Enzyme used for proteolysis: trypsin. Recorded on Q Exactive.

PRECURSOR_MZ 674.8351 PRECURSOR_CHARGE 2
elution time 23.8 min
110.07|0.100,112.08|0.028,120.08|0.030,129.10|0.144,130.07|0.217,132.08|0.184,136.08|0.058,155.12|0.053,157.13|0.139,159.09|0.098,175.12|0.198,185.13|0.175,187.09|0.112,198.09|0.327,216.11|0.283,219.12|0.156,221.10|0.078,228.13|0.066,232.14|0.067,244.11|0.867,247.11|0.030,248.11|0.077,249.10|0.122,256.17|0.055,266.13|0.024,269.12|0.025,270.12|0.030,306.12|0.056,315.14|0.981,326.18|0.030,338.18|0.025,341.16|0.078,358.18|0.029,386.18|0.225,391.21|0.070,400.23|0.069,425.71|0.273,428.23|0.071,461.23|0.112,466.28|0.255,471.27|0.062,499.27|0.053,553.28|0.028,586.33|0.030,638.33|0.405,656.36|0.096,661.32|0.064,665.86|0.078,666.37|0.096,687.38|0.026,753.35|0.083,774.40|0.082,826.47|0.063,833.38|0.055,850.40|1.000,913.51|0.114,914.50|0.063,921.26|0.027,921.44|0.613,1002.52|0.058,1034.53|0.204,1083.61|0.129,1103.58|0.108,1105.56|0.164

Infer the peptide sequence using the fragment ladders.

Precursor at m/z 674.8351 and 2+, hence neutral mass 1347.656 Da.

y series, read from the C-terminus, beginning at water plus a proton (19.018):
y1 175.12: +156.10 = R
y2 338.18: +163.06 = Y
y3 466.28: +128.10 = K
y5 638.33: +172.05 = a gap that could be D + G
y6 753.35: +115.02 = D
y7 850.40: +97.05 = P
y8 921.44: +71.04 = A
y9 1034.53: +113.09 = L/I
y10 1105.56: +71.03 = A
Between the last y ion and the whole peptide (MH+): 243.10 = a gap that could be D + K, or D + Q, or E + N, or G + W

The b-ion series, read from the N-terminus, with a start of 1.007 (one proton):
b2 244.11: +243.10 = a gap that could be D + K, or D + Q, or E + N, or G + W
b3 315.14: +71.03 = A
b4 428.23: +113.09 = L/I
b5 499.27: +71.04 = A

That gives <gap 243.10>ALAPD<gap 172.05>KYR; these steps do not settle the rest. L stands for leucine or isoleucine, which have the same mass.

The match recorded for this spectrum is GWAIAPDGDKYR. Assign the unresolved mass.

The gap of 243.10 is GW, calculated 243.101.
The gap of 172.05 is GD, calculated 172.048.
Peptide mass: 1347.657 Da (calculated).

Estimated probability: 0.99
Fragment ions:
immonium Y 136.08
internal AI-CO 157.13
immonium W 159.09
y1+ 175.12
internal AI 185.13
a2+ 216.11
b2+ 244.11
internal AIA 256.17
b3+ 315.14
y2+ 338.18
a4+ 400.23
y7++ 425.71
b4+ 428.23
y8++ 461.23
y3+ 466.28
a5+ 471.27
b5+ 499.27
y10++ 553.28
y5+ 638.33
y6+ 753.35
y7-NH3+ 833.38
y7+ 850.40
y8+ 921.44
y9+ 1034.53
y10+ 1105.56